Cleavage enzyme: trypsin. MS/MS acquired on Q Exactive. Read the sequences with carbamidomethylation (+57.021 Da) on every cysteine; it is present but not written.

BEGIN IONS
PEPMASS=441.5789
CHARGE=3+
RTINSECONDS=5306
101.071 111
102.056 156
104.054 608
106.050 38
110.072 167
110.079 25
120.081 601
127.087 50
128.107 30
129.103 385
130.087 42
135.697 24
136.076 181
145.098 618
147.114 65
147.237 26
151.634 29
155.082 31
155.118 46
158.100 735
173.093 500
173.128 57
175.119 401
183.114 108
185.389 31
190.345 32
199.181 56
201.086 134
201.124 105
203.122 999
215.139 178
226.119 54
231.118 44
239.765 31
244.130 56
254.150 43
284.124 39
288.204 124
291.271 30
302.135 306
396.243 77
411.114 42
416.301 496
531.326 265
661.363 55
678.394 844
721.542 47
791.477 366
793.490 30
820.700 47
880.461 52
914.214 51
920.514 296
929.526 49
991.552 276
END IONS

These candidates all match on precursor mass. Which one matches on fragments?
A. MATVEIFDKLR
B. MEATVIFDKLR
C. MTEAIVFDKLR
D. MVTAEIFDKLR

D - MVTAEIFDKLR.

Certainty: 99%
Annotated peaks: 102.056 -> E immonium, 104.054 -> M immonium, 120.081 -> F immonium, 145.098 -> internal TA-CO, 155.082 -> internal TA-H2O, 173.093 -> internal TA, 173.128 -> internal VT-CO, 175.119 -> y1, 183.114 -> internal VT-H2O, 201.086 -> internal AE, 201.124 -> internal VT, 203.122 -> a2, 231.118 -> b2, 244.130 -> internal DK, 284.124 -> internal TAE-H2O, 288.204 -> y2, 302.135 -> internal TAE, 396.243 -> y6++, 416.301 -> y3, 531.326 -> y4, 661.363 -> y5-NH3, 678.394 -> y5, 791.477 -> y6, 920.514 -> y7, 991.552 -> y8